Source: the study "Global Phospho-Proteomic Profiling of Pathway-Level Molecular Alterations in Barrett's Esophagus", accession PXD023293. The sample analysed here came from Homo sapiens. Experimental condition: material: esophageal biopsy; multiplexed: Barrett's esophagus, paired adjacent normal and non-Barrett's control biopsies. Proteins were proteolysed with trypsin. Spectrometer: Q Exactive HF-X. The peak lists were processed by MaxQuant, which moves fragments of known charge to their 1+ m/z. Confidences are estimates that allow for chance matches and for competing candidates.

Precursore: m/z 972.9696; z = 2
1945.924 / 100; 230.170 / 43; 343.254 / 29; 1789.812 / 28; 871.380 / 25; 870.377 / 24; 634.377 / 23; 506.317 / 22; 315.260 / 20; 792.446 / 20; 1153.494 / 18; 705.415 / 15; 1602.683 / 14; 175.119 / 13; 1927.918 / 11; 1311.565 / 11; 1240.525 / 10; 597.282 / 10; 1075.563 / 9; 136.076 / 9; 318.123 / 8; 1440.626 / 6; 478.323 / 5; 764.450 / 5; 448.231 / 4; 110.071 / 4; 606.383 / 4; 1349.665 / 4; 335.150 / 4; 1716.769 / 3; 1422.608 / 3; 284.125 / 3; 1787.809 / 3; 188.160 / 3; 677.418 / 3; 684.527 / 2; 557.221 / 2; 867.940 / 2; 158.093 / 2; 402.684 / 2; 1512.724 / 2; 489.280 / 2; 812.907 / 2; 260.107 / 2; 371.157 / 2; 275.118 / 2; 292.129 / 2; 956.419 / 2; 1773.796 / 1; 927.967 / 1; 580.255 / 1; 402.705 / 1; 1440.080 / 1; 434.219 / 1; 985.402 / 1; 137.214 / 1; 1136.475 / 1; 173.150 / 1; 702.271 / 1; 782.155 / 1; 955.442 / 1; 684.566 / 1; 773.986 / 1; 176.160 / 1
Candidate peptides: {"(tmt)-LYQASPADSGEYVC(cam)R": "99%"}
Chemical formula: C81[13C]4H130N21[15N]O28S | Calculated mass: 1943.9250 Da | Precursor mass error: -0.2 ppm | Cleavages seen: 11 of 14 | Source protein: Basement membrane-specific heparan sulfate proteoglycan core protein (HSPG2, P98160) | Position in protein: 2394-2408 | Measured neutral mass: 1943.925 Da
Assignments:
1945.924 / 100 ?; 230.170 / 43 cleaved tag; 343.254 / 29 b1; 1789.812 / 28 ?; 871.380 / 25 y7 iso1; 870.377 / 24 y7; 634.377 / 23 b3; 506.317 / 22 b2; 315.260 / 20 a1; 792.446 / 20 b5; 1153.494 / 18 y10; 705.415 / 15 b4; 1602.683 / 14 y14; 175.119 / 13 y1; 1927.918 / 11 ?; 1311.565 / 11 y12; 1240.525 / 10 y11; 597.282 / 10 y4; 1075.563 / 9 b8; 136.076 / 9 immonium Y; 318.123 / 8 y2-NH3; 1440.626 / 6 ?; 478.323 / 5 a2; 764.450 / 5 a5; 448.231 / 4 ?; 110.071 / 4 ?; 606.383 / 4 a3; 1349.665 / 4 ?; 335.150 / 4 y2; 1716.769 / 3 ?; 1422.608 / 3 y13-NH3; 284.125 / 3 int PAD; 1787.809 / 3 ?; 188.160 / 3 ?; 677.418 / 3 a4; 684.527 / 2 ?; 557.221 / 2 int PADSGE; 867.940 / 2 ?; 158.093 / 2 y1-NH3; 402.684 / 2 ?; 1512.724 / 2 ?; 489.280 / 2 ?; 812.907 / 2 ?; 260.107 / 2 int VC(cam); 371.157 / 2 int SPAD; 275.118 / 2 ?; 292.129 / 2 int YQ; 956.419 / 2 ?; 1773.796 / 1 ?; 927.967 / 1 ?; 580.255 / 1 y4-NH3; 402.705 / 1 ?; 1440.080 / 1 ?; 434.219 / 1 y3; 985.402 / 1 y8; 137.214 / 1 ?; 1136.475 / 1 y10-NH3; 173.150 / 1 ?; 702.271 / 1 ?; 782.155 / 1 ?; 955.442 / 1 ?; 684.566 / 1 ?; 773.986 / 1 ?; 176.160 / 1 ?